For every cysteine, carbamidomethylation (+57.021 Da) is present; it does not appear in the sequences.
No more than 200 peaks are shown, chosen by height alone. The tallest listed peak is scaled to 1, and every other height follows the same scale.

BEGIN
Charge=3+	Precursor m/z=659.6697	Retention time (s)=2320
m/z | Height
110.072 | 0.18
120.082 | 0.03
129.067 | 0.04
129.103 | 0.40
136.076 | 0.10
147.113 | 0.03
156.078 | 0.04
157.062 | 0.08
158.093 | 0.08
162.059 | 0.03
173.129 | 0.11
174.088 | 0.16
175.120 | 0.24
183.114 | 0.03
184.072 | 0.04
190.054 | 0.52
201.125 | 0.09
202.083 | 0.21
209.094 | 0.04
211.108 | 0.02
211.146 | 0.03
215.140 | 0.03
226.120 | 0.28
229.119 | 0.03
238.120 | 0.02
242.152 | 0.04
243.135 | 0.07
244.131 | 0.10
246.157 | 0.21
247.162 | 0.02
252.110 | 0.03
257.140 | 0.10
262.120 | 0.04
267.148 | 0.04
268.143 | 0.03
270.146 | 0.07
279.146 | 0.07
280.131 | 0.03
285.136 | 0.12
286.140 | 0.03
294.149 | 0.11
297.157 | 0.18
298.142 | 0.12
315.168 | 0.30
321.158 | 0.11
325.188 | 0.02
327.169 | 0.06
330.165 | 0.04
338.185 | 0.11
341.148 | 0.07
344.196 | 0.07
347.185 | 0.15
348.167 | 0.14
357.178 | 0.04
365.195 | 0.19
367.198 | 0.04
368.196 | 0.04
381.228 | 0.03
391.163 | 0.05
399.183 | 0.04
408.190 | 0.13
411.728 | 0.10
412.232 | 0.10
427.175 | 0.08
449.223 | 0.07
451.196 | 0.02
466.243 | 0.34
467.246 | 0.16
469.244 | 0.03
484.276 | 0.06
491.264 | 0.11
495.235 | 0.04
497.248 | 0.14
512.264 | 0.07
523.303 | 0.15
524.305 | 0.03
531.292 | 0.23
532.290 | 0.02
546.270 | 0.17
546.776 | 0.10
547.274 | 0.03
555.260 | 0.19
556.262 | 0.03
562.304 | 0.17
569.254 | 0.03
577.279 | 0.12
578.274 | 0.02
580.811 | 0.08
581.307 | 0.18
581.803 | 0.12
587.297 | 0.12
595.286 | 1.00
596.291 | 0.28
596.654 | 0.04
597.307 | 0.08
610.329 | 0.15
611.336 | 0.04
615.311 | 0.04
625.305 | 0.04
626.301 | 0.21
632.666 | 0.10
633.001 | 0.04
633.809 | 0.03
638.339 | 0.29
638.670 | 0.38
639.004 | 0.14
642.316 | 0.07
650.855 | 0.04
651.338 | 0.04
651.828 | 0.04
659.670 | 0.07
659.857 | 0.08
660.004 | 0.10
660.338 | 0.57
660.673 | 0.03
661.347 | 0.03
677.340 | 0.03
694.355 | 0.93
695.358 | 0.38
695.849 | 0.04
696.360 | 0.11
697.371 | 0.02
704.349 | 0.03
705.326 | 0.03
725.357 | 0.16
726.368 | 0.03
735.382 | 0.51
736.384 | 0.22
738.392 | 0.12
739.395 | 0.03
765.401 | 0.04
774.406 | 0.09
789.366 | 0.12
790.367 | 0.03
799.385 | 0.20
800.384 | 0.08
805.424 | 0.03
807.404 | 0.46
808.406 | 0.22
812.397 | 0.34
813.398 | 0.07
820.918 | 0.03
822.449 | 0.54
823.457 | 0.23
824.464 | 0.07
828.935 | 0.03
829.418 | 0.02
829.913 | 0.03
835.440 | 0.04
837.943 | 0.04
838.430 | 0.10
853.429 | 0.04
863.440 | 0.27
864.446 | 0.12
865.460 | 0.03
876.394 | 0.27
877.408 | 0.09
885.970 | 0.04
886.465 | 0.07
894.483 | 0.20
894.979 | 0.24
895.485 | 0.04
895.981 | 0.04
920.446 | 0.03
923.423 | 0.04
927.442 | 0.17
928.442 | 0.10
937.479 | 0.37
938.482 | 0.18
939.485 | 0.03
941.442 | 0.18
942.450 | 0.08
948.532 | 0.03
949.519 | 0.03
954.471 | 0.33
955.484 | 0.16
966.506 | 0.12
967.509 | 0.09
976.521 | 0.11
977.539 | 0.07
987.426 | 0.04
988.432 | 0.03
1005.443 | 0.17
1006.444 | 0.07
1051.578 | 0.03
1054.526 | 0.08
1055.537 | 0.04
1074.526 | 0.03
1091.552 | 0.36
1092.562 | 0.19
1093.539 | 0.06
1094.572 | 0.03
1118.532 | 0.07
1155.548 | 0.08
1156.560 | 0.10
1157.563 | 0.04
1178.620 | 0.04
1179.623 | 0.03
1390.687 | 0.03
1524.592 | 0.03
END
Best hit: (ac)-M(ox)LQRPDQLDKVEQYR [confident]
Elemental formula: C84H137N25O28S; Theoretical neutral mass: 1975.9786 Da; Protein: Exocyst complex component 3 (EXOC3, O60645); Protein's organism: Homo sapiens; Residues the ladder does not order: Q3-R4, P5-D6
Labelled peaks:
m/z 595.286: y4
m/z 694.355: y5
m/z 822.449: y6
m/z 190.054: b1
m/z 735.382: b6-CH4SO
m/z 638.670: p-CH4SO(3+) M+1
m/z 695.358: y5 M+1
m/z 937.479: y7
m/z 1091.552: b9-CH4SO
m/z 466.243: y3
m/z 638.339: p-CH4SO(3+)
m/z 596.291: y4 M+1
m/z 863.440: b7-CH4SO
m/z 175.120: y1
m/z 894.979: y14(2+) M+1
m/z 823.457: y6 M+1
m/z 736.384: b6-CH4SO M+1
m/z 894.483: y14(2+)
m/z 799.385: b6
m/z 1092.562: b9-CH4SO M+1
m/z 938.482: y7 M+1
m/z 581.307: y9-NH3(2+)
m/z 927.442: b7
m/z 467.246: y3 M+1
m/z 523.303: b4-CH4SO
m/z 639.004: p-CH4SO(3+) M+2
m/z 497.248: internal QRPD
m/z 581.803: y9-NH3(2+) M+1
m/z 577.279: y4-H2O
m/z 298.142: y4(2+)
m/z 864.446: b7-CH4SO M+1
m/z 587.297: b4
m/z 696.360: y5 M+2
m/z 294.149: b4(2+)
m/z 338.185: y2
m/z 976.521: b8-CH4SO
m/z 321.158: y2-NH3
m/z 660.004: p(3+) M+1
m/z 411.728: y6(2+)
m/z 928.442: b7 M+1
m/z 1156.560: b9 M+1
m/z 136.076: imm(Y)
m/z 412.232: y6(2+) M+1
m/z 1155.548: b9
m/z 800.384: b6 M+1
m/z 580.811: y9-H2O(2+)
m/z 158.093: y1-NH3
m/z 824.464: y6 M+2
m/z 341.148: internal PDQ
m/z 886.465: y14-NH3(2+) M+1
m/z 659.670: p(3+)
m/z 449.223: y3-NH3
m/z 1178.620: y9
m/z 895.485: y14(2+) M+2
m/z 695.849: y11(2+)
m/z 357.178: internal DQL
m/z 885.970: y14-NH3(2+)
m/z 1157.563: b9 M+2
m/z 895.981: y14(2+) M+3
m/z 765.401: y12-NH3(2+)
m/z 837.943: y13(2+)
m/z 367.198: b3-CH4SO
m/z 596.654: y14(3+)
m/z 1179.623: y9 M+1
m/z 920.446: y7-NH3
m/z 939.485: y7 M+2
m/z 524.305: b4-CH4SO M+1
m/z 162.059: a1
m/z 828.935: y13-H2O(2+)
m/z 1390.687: y11
m/z 633.809: b10-NH3(2+)
m/z 805.424: y6-NH3
m/z 469.244: y7(2+)
m/z 829.913: y13-NH3(2+) M+1
m/z 829.418: y13-NH3(2+)
m/z 578.274: b9(2+)
Probable co-eluting peptide: LNHFFEGVEAR, charge 2, m/z 659.83; its peaks: y2 246.157, b3 365.195, b4 512.264, y5 531.292, y6 660.338, y7 807.404, y8 954.471

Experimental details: Sampled organism(s): Homo sapiens. Fragmentation mode: HCD.